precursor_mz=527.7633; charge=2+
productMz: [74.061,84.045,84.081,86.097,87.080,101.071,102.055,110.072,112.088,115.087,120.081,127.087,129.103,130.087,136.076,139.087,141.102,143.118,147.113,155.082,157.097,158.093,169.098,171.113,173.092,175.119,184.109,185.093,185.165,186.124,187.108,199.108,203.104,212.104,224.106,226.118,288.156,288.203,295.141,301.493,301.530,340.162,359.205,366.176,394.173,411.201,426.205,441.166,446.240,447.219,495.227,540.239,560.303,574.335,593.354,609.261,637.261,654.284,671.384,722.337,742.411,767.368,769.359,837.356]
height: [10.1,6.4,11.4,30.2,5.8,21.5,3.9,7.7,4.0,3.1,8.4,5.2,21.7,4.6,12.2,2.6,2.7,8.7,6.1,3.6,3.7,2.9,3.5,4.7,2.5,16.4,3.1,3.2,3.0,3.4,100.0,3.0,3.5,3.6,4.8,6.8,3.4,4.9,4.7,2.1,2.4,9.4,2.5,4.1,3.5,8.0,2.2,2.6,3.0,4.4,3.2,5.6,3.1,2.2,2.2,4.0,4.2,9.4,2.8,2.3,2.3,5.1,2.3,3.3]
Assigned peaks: y2 +PA at 187.108; y3 +T at 288.156; b2 +(+57.02)-GP at 212.104; b3 +Q at 340.162; b4 +A at 411.201; b5 +E at 540.239; b6 +N at 654.284; b7 +I at 767.368; y2-H2O at 169.098; b4-NH3 at 394.173; b6-NH3 at 637.261; a2 at 184.109; int. TP-CO at 171.113; int. TP at 199.108; int. PQ at 226.118; imm(T) at 74.061; imm(E-H2O) at 84.045; imm(L/I) at 86.097; imm(Q) at 101.071; imm(E) at 102.055
Leading candidate: (+57.02)-GPQAENITPA
ID confidence: 0.75
Other possibilities: something unlisted, 0.25
Measured neutral mass: 1053.512 Da

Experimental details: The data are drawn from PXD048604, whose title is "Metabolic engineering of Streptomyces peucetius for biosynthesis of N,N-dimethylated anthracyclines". Sample from Streptomyces peucetius subsp. caesius. Biomass lysed in SDS buffer, chloroform-methanol precipitation, RapiGest, DTT/iodoacetamide, trypsin digestion, StageTip C18 desalting; nanoLC (HSS T3 C18) on Q Exactive HF, positive DDA, MaxQuant LFQ. enzyme=trypsin. Precursors were fragmented using HCD; instrument: Q Exactive HF.